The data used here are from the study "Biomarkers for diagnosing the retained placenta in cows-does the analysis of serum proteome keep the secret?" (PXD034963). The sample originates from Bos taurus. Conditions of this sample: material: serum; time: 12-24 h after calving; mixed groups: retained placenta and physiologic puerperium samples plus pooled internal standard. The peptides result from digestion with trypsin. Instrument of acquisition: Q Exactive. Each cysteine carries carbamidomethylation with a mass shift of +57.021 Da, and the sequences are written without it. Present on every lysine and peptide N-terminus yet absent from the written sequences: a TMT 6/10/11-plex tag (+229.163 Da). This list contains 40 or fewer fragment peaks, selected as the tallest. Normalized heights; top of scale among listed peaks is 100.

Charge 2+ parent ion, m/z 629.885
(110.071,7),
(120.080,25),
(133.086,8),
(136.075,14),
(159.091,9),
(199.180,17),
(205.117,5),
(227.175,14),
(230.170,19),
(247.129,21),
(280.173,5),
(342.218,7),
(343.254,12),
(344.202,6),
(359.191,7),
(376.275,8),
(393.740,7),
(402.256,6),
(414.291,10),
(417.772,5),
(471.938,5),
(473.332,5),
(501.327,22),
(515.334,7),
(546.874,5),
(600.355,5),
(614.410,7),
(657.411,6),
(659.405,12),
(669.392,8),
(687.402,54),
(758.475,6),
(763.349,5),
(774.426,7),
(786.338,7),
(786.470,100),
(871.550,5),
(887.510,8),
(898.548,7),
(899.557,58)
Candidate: LASWVLLLD
Match probability: 99%
Calculated mass: 1257.7536 Da
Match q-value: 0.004
From protein: Alpha-1-antiproteinase (SERPINA1, P34955)
Position in protein: 257-265
Species: Bos taurus
Measured neutral mass: 1257.755 Da
Peptide ends: one end was not made by the enzyme
Peak labels: y2+ = 247.129, b1+ = 343.254, b2+ = 414.291, b3+ = 501.327, b4+ = 687.402, b5+ = 786.470, b6+ = 899.557, b4-H2O+ = 669.392, a3+ = 473.332, a4+ = 659.405, a5+ = 758.475, internal LL-CO = 199.180, internal LL = 227.175, imm(W) = 159.091, tag ion = 230.170